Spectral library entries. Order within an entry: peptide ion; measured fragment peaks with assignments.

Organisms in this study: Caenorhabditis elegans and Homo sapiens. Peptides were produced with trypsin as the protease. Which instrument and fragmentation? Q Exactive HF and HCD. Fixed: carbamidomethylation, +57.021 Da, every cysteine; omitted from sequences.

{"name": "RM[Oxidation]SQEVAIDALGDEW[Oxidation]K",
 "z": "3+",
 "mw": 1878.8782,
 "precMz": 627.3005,
 "peakList": [[130.086,17.3,"y1-17"],[136.076,19.8],[147.113,34.3,"y1"],[157.134,36.1],[171.077,23.8],[171.113,12.6],[175.087,31.1],[175.119,36.2],[183.113,12.0],[183.150,19.5],[185.129,21.9],[189.087,33.2],[199.181,20.0],[201.123,15.1],[215.139,19.9],[217.082,100.0],[229.119,32.0],[245.077,22.3],[258.145,15.0],[300.156,29.0,"internal-EVA"],[312.156,14.8],[324.641,25.0,"b5^2"],[330.167,19.0],[331.175,17.0,"y2-18"],[346.125,64.9],[349.187,36.3,"y2"],[368.229,14.4],[374.181,15.8,"b6^2"],[385.256,28.4],[389.214,35.3],[409.694,21.9,"b7^2"],[431.224,12.7],[459.210,11.5],[460.217,34.2,"y3-18"],[478.228,13.6,"y3"],[499.297,23.9],[502.300,25.5],[519.238,16.3,"b4"],[584.276,25.1,"b5-64"],[648.279,95.7,"b5"],[650.279,74.6,"y5"],[656.374,30.6],[662.361,42.6],[663.368,55.5],[683.343,15.8,"b6-64"],[689.387,17.4],[716.428,12.6],[726.388,13.1],[747.345,47.4,"b6"],[754.390,30.8,"b7-64"],[763.369,37.5,"y6"],[790.389,13.8,"a7"],[793.403,42.6],[794.407,81.3],[818.385,74.5,"b7"],[831.455,25.8],[834.401,25.1,"y7"],[906.480,13.2],[907.494,35.3],[913.510,12.8],[949.426,49.4,"y8"],[1036.532,32.3],[1046.490,11.6,"b9"],[1062.510,13.2,"y9"]]}
Confidence in the match: 90%

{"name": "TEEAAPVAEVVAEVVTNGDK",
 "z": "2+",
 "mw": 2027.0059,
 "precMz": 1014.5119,
 "peakList": [[147.113,8.2,"y1"],[155.082,8.4],[169.134,32.2,"internal-PV-28"],[173.092,10.0,"internal-EA-28"],[197.129,28.6,"internal-PV"],[201.087,19.0,"internal-EA"],[203.103,35.1,"a2"],[213.087,16.0,"b2-18"],[226.119,14.3],[231.098,77.1,"b2"],[257.113,10.0],[259.092,10.7,"internal-EE"],[268.166,25.3,"internal-APV"],[272.124,10.0,"internal-EAA"],[284.124,13.8],[300.156,18.3,"internal-VAE"],[312.119,15.9,"internal-EEA-18"],[319.161,9.2,"y3"],[326.171,15.6],[330.129,13.5,"internal-EEA"],[337.150,14.5],[342.130,12.0,"b3-18"],[355.161,16.9],[360.140,59.6,"b3"],[373.172,10.6],[377.182,15.3],[386.155,13.3],[395.198,15.5],[397.208,44.9,"internal-PVAE"],[399.226,17.6,"internal-VAEV"],[413.158,15.9],[431.177,46.3,"b4"],[433.205,13.4,"y4"],[457.192,13.4],[466.192,10.5],[472.277,13.1],[474.220,8.1,"a5"],[484.203,28.2,"b5-18"],[496.276,41.9,"internal-PVAEV"],[498.293,8.0],[502.215,18.1,"b5"],[534.252,36.9,"y5"],[567.313,10.2],[595.345,25.8,"internal-PVAEVV"],[633.321,30.7,"y6"],[666.385,14.1],[698.366,12.2],[732.391,23.3,"y7"],[795.426,25.2],[861.432,17.6,"y8"],[894.496,18.7],[932.469,37.8,"y9"],[1031.539,34.3,"y10"],[1130.601,18.9,"y11"],[1171.600,14.8],[1172.600,31.8],[1259.647,18.5,"y12"],[1301.642,8.1],[1302.647,9.8],[1330.683,34.1,"y13"],[1502.753,12.1],[1509.779,8.3,"y15-17"],[1526.809,100.0,"y15"],[1597.841,9.5,"y16"]]}
Confidence in the match: 99%